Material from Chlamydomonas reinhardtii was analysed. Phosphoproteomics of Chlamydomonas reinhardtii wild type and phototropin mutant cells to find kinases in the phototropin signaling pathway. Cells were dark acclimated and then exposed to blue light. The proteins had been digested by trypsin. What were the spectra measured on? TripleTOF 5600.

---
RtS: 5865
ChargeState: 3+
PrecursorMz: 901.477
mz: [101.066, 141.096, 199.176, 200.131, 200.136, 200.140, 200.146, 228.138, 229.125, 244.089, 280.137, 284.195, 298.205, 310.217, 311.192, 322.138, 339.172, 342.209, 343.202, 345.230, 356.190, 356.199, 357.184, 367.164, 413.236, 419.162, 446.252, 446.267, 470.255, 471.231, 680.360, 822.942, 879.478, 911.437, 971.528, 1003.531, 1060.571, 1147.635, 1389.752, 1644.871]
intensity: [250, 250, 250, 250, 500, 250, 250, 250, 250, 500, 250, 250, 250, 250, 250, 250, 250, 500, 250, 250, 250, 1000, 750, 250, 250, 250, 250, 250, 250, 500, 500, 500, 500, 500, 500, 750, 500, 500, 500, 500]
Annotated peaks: y3 (345.230), y4 (446.267), y9 (1060.571), y16^2+ (911.437), b2 (228.138), b3 (356.190), b3-NH3 (339.172), b6-NH3 (680.360), a2 (200.140), int(ILG) (284.195), int(DIIA) (413.236)
Sequence: NLQDIIAILGM(+15.99)DELSEEDKLTVAR
Match confidence: 90%
Lower-ranked matches: nothing close
Formula: C115H196N30O42S; Calculated monoisotopic mass: 2701.3844 Da; Matched intensity: 23%; Backbone bonds with an ion: 6 of 23; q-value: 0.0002; Protein's organism: Chlamydomonas reinhardtii; Observed mass: 2701.409 Da; Order not shown by the fragments: N1-L2, D4-I8, L9-S15, E16-L20, V22-R24